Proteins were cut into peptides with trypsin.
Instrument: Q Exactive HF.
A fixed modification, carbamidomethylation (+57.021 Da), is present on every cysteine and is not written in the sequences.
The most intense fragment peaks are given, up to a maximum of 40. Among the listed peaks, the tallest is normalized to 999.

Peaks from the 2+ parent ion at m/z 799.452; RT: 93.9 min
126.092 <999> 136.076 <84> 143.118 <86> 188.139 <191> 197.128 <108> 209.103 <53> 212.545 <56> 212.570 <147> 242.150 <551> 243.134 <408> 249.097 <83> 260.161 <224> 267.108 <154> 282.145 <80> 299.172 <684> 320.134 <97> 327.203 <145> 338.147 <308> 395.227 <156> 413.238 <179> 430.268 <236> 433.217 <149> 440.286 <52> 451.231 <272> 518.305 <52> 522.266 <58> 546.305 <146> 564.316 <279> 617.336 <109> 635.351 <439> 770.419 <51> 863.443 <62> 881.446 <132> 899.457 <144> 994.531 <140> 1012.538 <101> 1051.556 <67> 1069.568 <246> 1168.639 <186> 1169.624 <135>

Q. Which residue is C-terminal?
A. Leucine or isoleucine, i.e. L/I.

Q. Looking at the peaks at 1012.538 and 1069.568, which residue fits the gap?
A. The match is glycine (G): gap 57.030, residue mass 57.021.

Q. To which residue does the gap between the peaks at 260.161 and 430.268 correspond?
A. Delta = 170.107; match: lysine (K) with acetylation (residue mass 170.106).

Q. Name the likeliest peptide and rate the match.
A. EHALLAYTLGVK(ac)QL, 0.99

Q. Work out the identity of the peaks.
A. y2 260.161; y3 430.268; b2 267.108; b3 338.147; b4 451.231; b5 564.316; b6 635.351; b8 899.457; b9 1012.538; b10 1069.568; b11 1168.639; y2-H2O 242.150; y2-NH3 243.134; y3-NH3 413.238; b2-H2O 249.097; b3-H2O 320.134; b4-H2O 433.217; b5-H2O 546.305; b6-H2O 617.336; b8-H2O 881.446; b9-H2O 994.531; b10-H2O 1051.556; HA internal 209.103; K(ac)Q internal 299.172; GVK(ac) internal 327.203; LGVK(ac) internal 440.286; imm(K(ac)-NH3) 126.092; imm(Y) 136.076; imm(K(ac)) 143.118